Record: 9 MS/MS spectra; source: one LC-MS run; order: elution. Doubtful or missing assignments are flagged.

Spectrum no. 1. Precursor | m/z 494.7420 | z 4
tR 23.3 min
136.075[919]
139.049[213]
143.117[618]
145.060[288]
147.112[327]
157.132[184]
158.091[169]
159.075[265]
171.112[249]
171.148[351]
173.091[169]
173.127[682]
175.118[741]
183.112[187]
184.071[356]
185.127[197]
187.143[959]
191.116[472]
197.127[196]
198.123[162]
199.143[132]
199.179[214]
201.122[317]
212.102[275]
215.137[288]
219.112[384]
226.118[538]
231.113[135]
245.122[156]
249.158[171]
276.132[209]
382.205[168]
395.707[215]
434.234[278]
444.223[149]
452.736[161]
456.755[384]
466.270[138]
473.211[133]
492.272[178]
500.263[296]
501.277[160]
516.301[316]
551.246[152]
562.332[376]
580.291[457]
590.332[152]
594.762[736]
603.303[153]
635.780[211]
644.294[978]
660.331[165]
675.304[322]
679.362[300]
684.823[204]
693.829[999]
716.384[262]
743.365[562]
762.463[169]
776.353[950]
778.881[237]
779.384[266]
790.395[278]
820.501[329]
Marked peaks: 175.118: y1 +R, 434.234: y4 +GTT, 562.332: y5 +K, 551.246: y9^2, 594.762: y10^2 +S, 644.294: y11^2 +V, 693.829: y12^2 +V, 743.365: y13^2 +V, 778.881: y14^2 +A, 145.060: b2 +GS, 158.091: y1-17, 660.331: y6-17, 635.780: y11-17^2, 684.823: y12-18^2, 184.071: b3-18, 473.211: b6-18, 276.132: internal GAF, 779.384: y14^2 M+1
Assignment: GSGAFAVVVSH[Carbamidomethyl]DDDKGTTR (prob. 0.30) or GSGAFAVVVSHDD[Carbamidomethyl]DKGTTR (prob. 0.15) or GSGAFAVVVSHD[Carbamidomethyl]DDKGTTR (prob. 0.15) or GSGAFAVVVSHDDD[Carbamidomethyl]KGTTR (prob. 0.10)
Too few site-determining ions to place the modification firmly.

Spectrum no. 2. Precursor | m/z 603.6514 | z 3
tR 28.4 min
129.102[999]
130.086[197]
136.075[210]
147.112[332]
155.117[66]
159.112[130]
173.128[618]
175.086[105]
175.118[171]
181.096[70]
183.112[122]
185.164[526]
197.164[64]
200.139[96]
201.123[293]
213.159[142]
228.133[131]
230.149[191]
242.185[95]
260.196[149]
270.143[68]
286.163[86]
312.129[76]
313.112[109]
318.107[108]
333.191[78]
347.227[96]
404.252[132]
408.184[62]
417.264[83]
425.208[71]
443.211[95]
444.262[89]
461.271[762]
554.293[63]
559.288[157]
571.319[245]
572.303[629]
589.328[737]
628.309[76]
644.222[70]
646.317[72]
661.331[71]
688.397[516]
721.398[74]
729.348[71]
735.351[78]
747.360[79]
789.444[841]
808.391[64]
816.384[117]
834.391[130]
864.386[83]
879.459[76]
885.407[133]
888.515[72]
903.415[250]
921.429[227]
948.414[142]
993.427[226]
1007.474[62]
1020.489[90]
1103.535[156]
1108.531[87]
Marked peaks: 147.112: y1 +K, 260.196: y2 +L, 347.227: y3 +S, 404.252: y4 +G, 461.271: y5 +G, 589.328: y6 +Q, 688.397: y7 +V, 789.444: y8 +T, 888.515: y9 +V, 242.185: b2 +KI, 444.262: b3 +W[Oxidation], 559.288: b4 +D, 646.317: b5 +S, 747.360: b6 +T, 834.391: b7 +S, 921.429: b8 +S, 1020.489: b9 +V, 129.102: y1-18, 130.086: y1-17, 571.319: y6-18, 572.303: y6-17, 286.163: y6-18^2, 628.309: b5-18, 729.348: b6-18, 816.384: b7-18, 903.415: b8-18, 1103.535: b10-18, 173.128: internal VT-28, 183.112: internal VT-18, 200.139: internal VQ-28, 201.123: internal VT, 228.133: internal VQ, 318.107: internal W[Oxidation]D
Assignment: KIW[Oxidation]DSTSSVTVQGGSLK (prob. 0.90)
Mods: oxidation on W3 | Protein match: Uncharacterized protein (PTTT1_LOCUS37588, A0A8J9X4X0)

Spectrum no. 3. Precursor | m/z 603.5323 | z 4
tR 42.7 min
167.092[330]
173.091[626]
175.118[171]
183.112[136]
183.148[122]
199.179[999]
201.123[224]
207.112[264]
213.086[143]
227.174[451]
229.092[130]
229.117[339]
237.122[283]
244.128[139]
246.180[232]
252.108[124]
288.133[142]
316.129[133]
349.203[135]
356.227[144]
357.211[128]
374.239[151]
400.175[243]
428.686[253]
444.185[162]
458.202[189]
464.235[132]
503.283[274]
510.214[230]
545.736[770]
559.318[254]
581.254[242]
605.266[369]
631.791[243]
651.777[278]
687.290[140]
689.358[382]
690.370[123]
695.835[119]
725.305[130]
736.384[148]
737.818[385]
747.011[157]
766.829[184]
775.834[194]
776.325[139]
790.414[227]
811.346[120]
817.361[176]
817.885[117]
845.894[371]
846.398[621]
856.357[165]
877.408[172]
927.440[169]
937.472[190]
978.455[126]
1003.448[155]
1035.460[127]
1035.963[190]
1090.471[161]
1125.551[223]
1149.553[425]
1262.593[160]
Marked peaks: 246.180: y2 +VK, 374.239: y3 +Q, 503.283: y4 +E, 689.358: y5 +W, 790.414: y6 +T, 937.472: y7 +F, 1149.553: y9 +PD, 877.408: y14^2, 747.011: y18^3, 173.091: b2 +TA, 244.128: b3 +A, 737.818: b13^2, 811.346: b14^2 +F, 356.227: y3-18, 357.211: y3-17, 444.185: internal WEQ, 776.325: internal PDFTWE
Assignment: TAAYGH[Carbamidomethyl]FGREDPDFTWEQVK (prob. 0.65)

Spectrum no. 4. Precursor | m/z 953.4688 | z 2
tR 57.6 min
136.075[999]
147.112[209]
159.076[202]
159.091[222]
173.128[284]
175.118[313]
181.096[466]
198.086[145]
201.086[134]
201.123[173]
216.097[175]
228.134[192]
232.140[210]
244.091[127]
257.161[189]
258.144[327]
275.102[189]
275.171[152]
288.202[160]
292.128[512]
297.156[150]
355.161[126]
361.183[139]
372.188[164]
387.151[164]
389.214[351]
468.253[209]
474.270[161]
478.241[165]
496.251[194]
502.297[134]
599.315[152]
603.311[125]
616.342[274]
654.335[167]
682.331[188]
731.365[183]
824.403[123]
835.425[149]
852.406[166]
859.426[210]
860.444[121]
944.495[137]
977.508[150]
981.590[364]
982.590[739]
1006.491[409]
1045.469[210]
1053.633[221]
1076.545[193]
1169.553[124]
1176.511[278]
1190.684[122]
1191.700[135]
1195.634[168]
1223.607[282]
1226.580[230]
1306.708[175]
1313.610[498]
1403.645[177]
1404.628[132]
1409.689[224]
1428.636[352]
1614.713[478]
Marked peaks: 147.112: y1 +K, 275.171: y2 +Q, 389.214: y3 +N, 502.297: y4 +L, 616.342: y5 +N, 1076.545: y9, 1223.607: y10 +F, 1409.689: y11 +W, 824.403: y13^2 +TH, 201.123: b2 +TV, 258.144: b3 +G, 496.251: b5 +TH, 682.331: b6 +W, 1045.469: b9 +FSE, 1176.511: b10 +M, 1403.645: b12 +IN, 257.161: y2-18, 372.188: y3-17, 599.315: y5-17, 478.241: b5-18, 173.128: a2, 468.253: a5, 654.335: a6, 159.091: immonium W
Assignment: TVGTHWFSEMINLNQK via the M+1 peak (prob. 0.99)
Mods: none

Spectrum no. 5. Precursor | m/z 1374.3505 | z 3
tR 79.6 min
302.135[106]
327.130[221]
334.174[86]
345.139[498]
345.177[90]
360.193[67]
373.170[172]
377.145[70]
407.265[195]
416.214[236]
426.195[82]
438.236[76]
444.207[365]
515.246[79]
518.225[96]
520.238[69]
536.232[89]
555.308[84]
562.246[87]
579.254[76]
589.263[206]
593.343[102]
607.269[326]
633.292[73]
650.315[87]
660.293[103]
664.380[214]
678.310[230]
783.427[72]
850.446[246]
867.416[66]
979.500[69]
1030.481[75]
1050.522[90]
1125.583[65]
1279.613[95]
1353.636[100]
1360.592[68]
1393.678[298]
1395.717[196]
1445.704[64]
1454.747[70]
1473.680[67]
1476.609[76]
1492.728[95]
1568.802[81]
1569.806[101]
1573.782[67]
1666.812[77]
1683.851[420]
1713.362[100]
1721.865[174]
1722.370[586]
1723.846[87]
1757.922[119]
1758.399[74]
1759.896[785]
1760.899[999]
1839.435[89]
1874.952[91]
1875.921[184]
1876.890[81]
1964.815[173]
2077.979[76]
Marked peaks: 407.265: y3 +FIK, 593.343: y4 +W, 664.380: y5 +A, 850.446: y7 +GE, 979.500: y8 +E, 1050.522: y9 +A, 1279.613: y11 +TQ, 1393.678: y12 +N, 1492.728: y13 +V, 1759.896: y16 +PGL, 1874.952: y17 +D, 1722.370: y32^2, 1839.435: y34^2 +YA, 345.139: b4, 444.207: b5 +V, 607.269: b6 +Y, 678.310: b7 +A, 1573.782: b16, 1030.481: y19-17^2, 1713.362: y32-18^2, 327.130: b4-18, 426.195: b5-18, 589.263: b6-18, 660.293: b7-18, 416.214: a5, 650.315: a7, 302.135: internal SDV, 334.174: internal VYA, 345.177: internal SGTV, 373.170: internal ASDV, 1760.899: y16 M+1
Assignment: AASDVYAPISGTVVEIN[Deamidated]DKLSDDPGLVNTQAEGEAWFIK (prob. 0.50) or AASDVYAPISGTVVEINDKLSDDPGLVNTQAEGEAWFIK via the M+1 peak (prob. 0.05)

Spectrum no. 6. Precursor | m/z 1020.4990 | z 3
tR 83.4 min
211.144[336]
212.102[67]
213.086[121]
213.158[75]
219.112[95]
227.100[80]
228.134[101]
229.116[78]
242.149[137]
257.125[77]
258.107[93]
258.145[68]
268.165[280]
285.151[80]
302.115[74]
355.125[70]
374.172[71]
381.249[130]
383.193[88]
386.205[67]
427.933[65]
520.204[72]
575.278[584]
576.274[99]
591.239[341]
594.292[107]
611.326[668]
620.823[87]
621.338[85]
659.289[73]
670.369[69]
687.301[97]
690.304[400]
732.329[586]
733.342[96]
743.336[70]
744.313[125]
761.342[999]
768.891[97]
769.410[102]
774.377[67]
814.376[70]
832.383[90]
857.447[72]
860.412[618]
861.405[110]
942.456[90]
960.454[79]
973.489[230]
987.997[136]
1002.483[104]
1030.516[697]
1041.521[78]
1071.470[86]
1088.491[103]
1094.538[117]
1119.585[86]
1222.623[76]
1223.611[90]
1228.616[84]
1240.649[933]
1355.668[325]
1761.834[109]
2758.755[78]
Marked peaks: 575.278: y5, 690.304: y6 +D, 860.412: y8 +VA, 973.489: y9 +L, 1030.516: y10 +G, 1240.649: y12 +PL, 620.823: y12^2, 1761.834: y16, 219.112: b2 +AF, 591.239: b5 +ENE, 761.342: b7 +IG, 832.383: b8 +A, 960.454: b9 +Q, 1088.491: b10 +Q, 1355.668: b13 +PLG, 258.145: y2-18, 386.205: y3-18, 1222.623: y12-18, 1223.611: y12-17, 1041.521: y19-18^2, 687.301: b6-17, 743.336: b7-18, 744.313: b7-17, 814.376: b8-18, 1071.470: b10-17, 211.144: internal PL, 213.086: internal DP, 213.158: internal LV, 242.149: internal IGA, 257.125: internal QQ, 258.107: internal QE, 268.165: internal PLG, 302.115: internal WD, 381.249: internal PLGL, 383.193: internal DPLG, 520.204: internal FENE, 732.329: internal PLGYWD
Assignment: AFENEIGAQQPLGYWDPLGLVADGNQEK (prob. 0.99)
Mods: none

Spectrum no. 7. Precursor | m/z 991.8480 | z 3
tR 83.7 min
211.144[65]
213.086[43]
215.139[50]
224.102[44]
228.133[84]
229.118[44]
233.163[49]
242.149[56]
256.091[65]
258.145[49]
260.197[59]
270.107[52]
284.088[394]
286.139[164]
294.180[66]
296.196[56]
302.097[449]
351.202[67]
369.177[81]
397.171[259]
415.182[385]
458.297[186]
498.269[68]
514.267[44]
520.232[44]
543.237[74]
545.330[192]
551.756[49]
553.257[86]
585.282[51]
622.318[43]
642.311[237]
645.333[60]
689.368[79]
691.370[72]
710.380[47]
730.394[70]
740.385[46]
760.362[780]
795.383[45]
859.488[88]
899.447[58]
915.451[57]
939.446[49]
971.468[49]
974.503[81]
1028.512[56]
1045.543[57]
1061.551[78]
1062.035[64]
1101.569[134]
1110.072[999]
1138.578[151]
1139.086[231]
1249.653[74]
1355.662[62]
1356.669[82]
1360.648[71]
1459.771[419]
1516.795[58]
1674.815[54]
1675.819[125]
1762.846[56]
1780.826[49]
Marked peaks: 260.197: y2 +LK, 458.297: y4 +PT, 545.330: y5 +S, 859.488: y8 +KAD, 974.503: y9 +D, 1045.543: y10 +A, 1249.653: y12 +GF, 1459.771: y14 +PL, 730.394: y14^2, 1061.551: y20^2, 1110.072: y21^2 +P, 302.097: b2 +[Carbamidomethyl]-ED, 415.182: b3 +L, 642.311: b6 +VGA, 1101.569: y21-17^2, 284.088: b2-18, 397.171: b3-18, 553.257: b5-18, 211.144: internal IP, 213.086: internal DP, 215.139: internal TL, 228.133: internal VGA, 229.118: internal DL, 242.149: internal GAI, 286.139: internal SPT, 294.180: internal PPV, 351.202: internal PPVG, 498.269: internal PPVGF
Assignment: [Carbamidomethyl]-EDLVGAIPPVGFFDPLGFADKADSPTLK (prob. 0.25) or ED[Carbamidomethyl]LVGAIPPVGFFDPLGFADKADSPTLK (prob. 0.05) or E[Carbamidomethyl]DLVGAIPPVGFFDPLGFADKADSPTLK (prob. 0.05)
Too few site-determining ions to place the modification firmly.

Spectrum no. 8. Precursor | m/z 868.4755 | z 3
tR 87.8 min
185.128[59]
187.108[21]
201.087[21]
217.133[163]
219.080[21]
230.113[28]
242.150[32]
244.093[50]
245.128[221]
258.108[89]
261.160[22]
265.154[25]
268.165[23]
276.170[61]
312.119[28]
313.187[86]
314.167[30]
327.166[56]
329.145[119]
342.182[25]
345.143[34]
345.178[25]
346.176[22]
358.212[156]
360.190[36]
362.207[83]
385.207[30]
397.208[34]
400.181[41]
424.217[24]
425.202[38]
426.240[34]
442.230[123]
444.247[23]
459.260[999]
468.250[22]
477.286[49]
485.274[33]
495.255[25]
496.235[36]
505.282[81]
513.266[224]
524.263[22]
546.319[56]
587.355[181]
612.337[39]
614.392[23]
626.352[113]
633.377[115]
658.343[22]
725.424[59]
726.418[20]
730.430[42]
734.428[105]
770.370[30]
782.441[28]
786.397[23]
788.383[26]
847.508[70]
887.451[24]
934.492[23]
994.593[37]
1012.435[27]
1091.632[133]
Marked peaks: 265.154: y2 +FV, 362.207: y3 +P, 459.260: y4 +P, 587.355: y5 +K, 734.428: y6 +F, 847.508: y7 +L, 1091.632: y9 +PF, 546.319: y9^2, 185.128: b2 +AI, 313.187: b3 +Q, 442.230: b4 +E, 513.266: b5 +A, 626.352: b6 +I, 725.424: b7 +V, 782.441: b8 +G, 424.217: b4-18, 425.202: b4-17, 495.255: b5-18, 496.235: b5-17, 485.274: a5, 187.108: internal SV, 201.087: internal EA, 217.133: internal PF-28, 230.113: internal QT, 242.150: internal IQ, 244.093: internal DQ, 245.128: internal PF, 258.108: internal QE, 261.160: internal FL, 276.170: internal FK, 327.166: internal QTP, 329.145: internal QEA, 342.182: internal PPF, 345.143: internal DQT, 345.178: internal VGTS, 346.176: internal TPF, 358.212: internal PFL, 505.282: internal PFLF, 633.377: internal PFLFK, 730.430: internal PFLFKP
Assignment: AIQEAIVGTSVVDQTPFLFKPPFV (prob. 0.99)
Mods: none | Protein match: Protein fucoxanthin chlorophyll a/c protein (Lhcr10, B7GCV9)

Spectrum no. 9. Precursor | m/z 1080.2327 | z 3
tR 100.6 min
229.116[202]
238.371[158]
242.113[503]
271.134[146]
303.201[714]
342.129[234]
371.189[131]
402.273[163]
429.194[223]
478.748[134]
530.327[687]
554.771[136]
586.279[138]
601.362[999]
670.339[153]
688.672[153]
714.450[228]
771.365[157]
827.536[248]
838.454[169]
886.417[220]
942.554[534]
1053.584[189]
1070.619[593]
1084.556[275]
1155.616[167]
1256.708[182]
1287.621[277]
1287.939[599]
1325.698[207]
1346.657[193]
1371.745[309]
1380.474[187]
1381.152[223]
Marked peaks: 303.201: y3 +GVK, 402.273: y4 +V, 530.327: y6 +GA, 601.362: y7 +A, 714.450: y8 +I, 827.536: y9 +L, 942.554: y10 +D, 1070.619: y11 +Q, 1256.708: y13 +SV, 1371.745: y14 +D, 1084.556: b10, 1325.698: b13 +AGL, 1053.584: y11-17, 229.116: internal LD, 342.129: internal PED, 371.189: internal GLAE, 429.194: internal AELD
Assignment: GETPEDTKIIAGLAELDLDSVQDLIAGAVGVK via the M+1 peak (prob. 0.90)
Mods: none | Protein match: Regulator of chromosome condensation (PHATRDRAFT_50520, B7GED0)

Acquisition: Taxonomy: Phaeodactylum tricornutum. Sample details: material: cells. For digestion, trypsin was used. The instrument used was Q Exactive Plus.